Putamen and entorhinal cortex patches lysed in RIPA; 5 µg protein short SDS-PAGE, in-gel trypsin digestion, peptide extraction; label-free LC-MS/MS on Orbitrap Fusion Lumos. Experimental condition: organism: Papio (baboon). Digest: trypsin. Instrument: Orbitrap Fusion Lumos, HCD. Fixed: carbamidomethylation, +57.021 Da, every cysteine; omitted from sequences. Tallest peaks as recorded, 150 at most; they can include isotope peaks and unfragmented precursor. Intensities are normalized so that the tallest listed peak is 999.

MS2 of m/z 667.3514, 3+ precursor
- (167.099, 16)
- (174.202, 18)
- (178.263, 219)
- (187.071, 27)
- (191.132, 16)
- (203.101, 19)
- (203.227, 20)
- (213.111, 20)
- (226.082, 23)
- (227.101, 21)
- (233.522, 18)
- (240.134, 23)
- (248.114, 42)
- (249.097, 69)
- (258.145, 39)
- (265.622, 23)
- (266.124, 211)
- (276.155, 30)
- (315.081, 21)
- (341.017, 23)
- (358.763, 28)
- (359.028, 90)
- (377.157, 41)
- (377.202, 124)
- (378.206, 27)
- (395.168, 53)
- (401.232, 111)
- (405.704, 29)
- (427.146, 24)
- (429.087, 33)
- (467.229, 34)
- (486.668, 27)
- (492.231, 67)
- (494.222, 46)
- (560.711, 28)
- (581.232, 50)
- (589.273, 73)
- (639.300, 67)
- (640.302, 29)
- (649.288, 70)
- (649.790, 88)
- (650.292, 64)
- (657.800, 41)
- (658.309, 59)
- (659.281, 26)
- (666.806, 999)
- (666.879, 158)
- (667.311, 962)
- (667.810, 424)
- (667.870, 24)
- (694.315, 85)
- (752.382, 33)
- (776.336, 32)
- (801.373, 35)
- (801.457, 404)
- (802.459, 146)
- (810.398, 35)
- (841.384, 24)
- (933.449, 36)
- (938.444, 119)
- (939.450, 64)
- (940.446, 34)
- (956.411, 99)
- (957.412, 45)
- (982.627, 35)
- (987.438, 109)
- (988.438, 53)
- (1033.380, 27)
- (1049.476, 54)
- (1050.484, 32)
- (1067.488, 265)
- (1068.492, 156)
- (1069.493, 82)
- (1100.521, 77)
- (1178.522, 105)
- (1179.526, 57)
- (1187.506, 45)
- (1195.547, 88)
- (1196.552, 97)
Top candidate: GTSGTKEDPNLVPSVTNKR
Certainty: low, 60%
Fragment annotation:
401.232  y7++
494.222  b10++
776.336  b8
801.457  y7
802.459  y7 iso1
987.438  b10
988.438  b10 iso1
1100.521  b11